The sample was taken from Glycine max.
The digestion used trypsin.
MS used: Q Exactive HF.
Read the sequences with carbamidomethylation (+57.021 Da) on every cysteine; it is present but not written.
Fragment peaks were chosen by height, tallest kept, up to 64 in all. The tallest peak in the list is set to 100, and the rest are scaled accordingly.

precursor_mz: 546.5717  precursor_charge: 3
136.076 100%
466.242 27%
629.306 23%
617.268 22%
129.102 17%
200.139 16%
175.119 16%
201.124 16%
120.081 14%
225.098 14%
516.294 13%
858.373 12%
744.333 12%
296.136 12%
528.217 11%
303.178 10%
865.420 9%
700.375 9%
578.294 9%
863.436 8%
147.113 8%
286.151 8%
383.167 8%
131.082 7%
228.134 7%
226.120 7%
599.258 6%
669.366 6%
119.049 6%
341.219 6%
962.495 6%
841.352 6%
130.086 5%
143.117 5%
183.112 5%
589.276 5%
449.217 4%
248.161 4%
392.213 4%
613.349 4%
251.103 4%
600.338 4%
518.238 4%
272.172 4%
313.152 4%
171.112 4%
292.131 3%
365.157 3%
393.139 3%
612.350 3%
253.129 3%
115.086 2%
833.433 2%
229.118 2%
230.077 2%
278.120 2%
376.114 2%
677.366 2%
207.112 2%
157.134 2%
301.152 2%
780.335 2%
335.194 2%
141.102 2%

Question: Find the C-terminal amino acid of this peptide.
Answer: Residue: arginine (R).

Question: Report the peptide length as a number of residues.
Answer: A total of 13 residues.

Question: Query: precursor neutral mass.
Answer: The neutral mass is 1636.693 Da, from (m/z − 1.00728) × 3.

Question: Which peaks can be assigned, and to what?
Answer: 175.119 (y1+); 303.178 (y2+); 466.242 (y3+); 629.306 (y4+); 744.333 (y5+); 858.373 (y6+); 225.098 (b2+); 296.136 (b3+); 383.167 (b4+); 617.268 (b6+); 780.335 (b7+); 286.151 (y2-NH3+); 449.217 (y3-NH3+); 841.352 (y6-NH3+); 365.157 (b4-H2O+); 528.217 (b5-H2O+); 599.258 (b6-H2O+); 589.276 (a6+); 230.077 (int(ND)); 251.103 (int(SY)); 292.131 (int(YQ)); 393.139 (int(YND)); 136.076 (imm Y)

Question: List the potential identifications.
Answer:
1. SHASYAYNDYYQR - 99%
Probable co-eluting peptide: KGDLVWGSTK, charge 2, m/z 545.80; its peaks: 147.113 (y1+); 248.161 (y2+); 301.152 (b3+); 335.194 (y3+); 392.213 (y4+); 578.294 (y5+); 677.366 (y6+); 962.495 (y9+)